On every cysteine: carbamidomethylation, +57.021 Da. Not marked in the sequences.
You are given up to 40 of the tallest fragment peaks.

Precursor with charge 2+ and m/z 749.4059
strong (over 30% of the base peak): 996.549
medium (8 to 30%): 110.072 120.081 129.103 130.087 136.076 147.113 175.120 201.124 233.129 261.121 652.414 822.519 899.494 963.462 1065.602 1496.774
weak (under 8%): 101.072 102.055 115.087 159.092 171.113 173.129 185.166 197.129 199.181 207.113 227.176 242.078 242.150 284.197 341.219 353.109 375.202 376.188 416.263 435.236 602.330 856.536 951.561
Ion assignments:
imm. Q 101.072
a2 115.087
imm. Y 136.076
y1 175.120
b3 242.150
y3 416.263
y5 602.330
y8 899.494
y9 996.549
Peptide: AAVPYPPTVADLQR
Probability: 0.90
Mods: none
Molecular formula: C68H108N18O20
Monoisotopic mass: 1496.7987 Da
Error: -1.0 ppm
Intensity explained: 37%
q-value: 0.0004
Protein: Mediator of RNA polymerase II transcription subunit 13-like (MED13L, Q71F56)
Organism: Homo sapiens
Observed mass: 1496.797 Da
Stretches of unproven order: A1-V3, P4-Y5, P7-V9, A10-D11, L12-Q13

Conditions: Source species: Homo sapiens. Sample conditions: strain: HCT116 RAD21-mAID-mClover OsTIR1; material: chromatin-bound protein immunoprecipitate. Protease for the digest: trypsin. The peptides were measured on Q Exactive. Multiply charged fragments may be listed at their singly charged m/z, since the data were charge-deconvoluted.